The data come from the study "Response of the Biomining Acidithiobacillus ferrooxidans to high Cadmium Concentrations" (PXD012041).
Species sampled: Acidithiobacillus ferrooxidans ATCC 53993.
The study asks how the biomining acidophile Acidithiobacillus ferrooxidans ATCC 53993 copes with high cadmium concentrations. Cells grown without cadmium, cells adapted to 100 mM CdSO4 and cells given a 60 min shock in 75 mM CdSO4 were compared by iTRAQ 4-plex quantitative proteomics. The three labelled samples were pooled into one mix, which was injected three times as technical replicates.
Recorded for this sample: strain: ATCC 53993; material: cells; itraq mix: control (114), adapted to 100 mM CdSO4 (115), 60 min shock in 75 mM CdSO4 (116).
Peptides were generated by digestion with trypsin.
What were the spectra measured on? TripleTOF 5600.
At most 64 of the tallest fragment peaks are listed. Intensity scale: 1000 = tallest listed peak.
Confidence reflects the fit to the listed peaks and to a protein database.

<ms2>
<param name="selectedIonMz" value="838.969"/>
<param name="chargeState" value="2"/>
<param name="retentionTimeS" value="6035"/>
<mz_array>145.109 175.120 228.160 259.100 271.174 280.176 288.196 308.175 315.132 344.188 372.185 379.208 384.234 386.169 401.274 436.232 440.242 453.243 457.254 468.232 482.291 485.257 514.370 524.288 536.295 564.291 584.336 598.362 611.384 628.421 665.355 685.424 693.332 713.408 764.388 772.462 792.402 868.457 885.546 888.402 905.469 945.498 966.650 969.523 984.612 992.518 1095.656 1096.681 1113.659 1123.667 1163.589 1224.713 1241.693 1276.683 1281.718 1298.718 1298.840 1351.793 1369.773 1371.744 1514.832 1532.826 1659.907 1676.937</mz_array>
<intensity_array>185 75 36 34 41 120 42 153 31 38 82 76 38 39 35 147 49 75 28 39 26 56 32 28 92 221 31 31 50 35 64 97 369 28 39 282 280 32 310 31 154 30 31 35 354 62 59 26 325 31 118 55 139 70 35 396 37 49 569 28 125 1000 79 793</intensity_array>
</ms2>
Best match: [iTRAQ4plex]-YAGQEVISGNIIIR (0.99)
Modified residues: an iTRAQ 4-plex tag on the N-terminus; Chemical formula: C72[13C]3H125N20[15N]O22; Share of listed intensity explained: 71%; Cleavages seen: 12 of 13; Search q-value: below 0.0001; Taxon: Acidithiobacillus ferrooxidans
Peak assignments: 145.109 intact tag | 175.120 y1 | 271.174 y2-NH3 | 280.176 a1 | 308.175 b1 | 315.132 internal GQE | 372.185 internal ISGN | 379.208 b2 | 386.169 internal AGQE | 436.232 b3 | 514.370 y4 | 536.295 a4 | 564.291 b4 | 611.384 y5-NH3 | 628.421 y5 | 685.424 y6 | 693.332 b5 | 772.462 y7 | 792.402 b6 | 885.546 y8 | 905.469 b7 | 984.612 y9 | 992.518 b8 | 1095.656 y10-H2O | 1113.659 y10 | 1163.589 b10 | 1224.713 y11-NH3 | 1276.683 b11 | 1281.718 y12-NH3 | 1298.718 y12 | 1351.793 y13-H2O | 1369.773 y13 | 1371.744 b12-H2O | 1676.937 precursor